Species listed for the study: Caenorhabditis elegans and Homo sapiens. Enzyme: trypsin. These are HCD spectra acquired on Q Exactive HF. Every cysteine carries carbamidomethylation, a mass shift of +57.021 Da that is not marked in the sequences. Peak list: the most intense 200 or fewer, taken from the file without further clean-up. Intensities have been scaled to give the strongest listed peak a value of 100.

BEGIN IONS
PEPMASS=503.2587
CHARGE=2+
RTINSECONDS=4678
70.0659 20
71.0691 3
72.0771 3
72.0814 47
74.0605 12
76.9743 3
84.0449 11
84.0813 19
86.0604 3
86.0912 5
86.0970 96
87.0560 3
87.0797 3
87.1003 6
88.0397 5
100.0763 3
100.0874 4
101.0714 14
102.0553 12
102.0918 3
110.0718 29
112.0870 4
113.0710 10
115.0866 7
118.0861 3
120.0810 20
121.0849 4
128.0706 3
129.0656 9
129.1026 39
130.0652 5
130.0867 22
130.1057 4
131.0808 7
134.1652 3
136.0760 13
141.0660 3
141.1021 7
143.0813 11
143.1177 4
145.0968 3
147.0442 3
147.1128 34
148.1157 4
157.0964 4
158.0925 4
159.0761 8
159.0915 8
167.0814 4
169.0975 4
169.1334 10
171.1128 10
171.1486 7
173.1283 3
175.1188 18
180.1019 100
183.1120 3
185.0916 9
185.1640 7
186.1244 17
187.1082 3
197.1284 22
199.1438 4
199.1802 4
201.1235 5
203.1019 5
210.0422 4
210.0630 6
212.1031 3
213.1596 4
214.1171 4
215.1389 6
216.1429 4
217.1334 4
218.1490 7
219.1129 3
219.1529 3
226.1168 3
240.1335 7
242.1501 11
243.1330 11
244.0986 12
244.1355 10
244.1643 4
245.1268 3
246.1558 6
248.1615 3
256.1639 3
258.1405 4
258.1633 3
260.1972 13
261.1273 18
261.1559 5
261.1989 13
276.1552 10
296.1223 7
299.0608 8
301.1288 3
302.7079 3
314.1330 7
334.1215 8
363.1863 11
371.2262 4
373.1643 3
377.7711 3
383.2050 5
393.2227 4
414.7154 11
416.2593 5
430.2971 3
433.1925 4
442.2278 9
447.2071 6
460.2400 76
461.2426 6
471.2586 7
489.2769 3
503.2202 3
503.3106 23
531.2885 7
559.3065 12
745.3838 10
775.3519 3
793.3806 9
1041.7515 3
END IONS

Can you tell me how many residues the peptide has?
Residues: 8.

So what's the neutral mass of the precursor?
Applying (m/z − 1.00728) × 2 yields 1004.503 Da.

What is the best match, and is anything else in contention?
LM[Oxidation]WVPSEK
Reliability: 0.99

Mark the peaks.
147.1128 y1 | 276.1552 y2 | 363.1863 y3 | 460.2400 y4 | 559.3065 y5 | 745.3838 y6 | 261.1273 b2 | 447.2071 b3 | 129.1026 y1-H2O | 130.0867 y1-NH3 | 258.1405 y2-H2O | 442.2278 y4-H2O | 197.1284 b2-CH4SO | 383.2050 b3-CH4SO | 471.2586 parent-CH4SO 2+ | 296.1223 internal-PSE-H2O | 314.1330 internal-PSE | 433.1925 internal-M[Oxidation]WV | 70.0659 P immonium | 72.0814 V immonium | 84.0449 E-H2O immonium | 84.0813 K-NH3 immonium | 86.0970 L/I immonium | 102.0553 E immonium | 159.0915 W immonium | 71.0691 P immonium iso1 | 87.1003 L/I immonium iso1 | 130.1057 y1-H2O iso1 | 148.1157 y1 iso1 | 461.2426 y4 iso1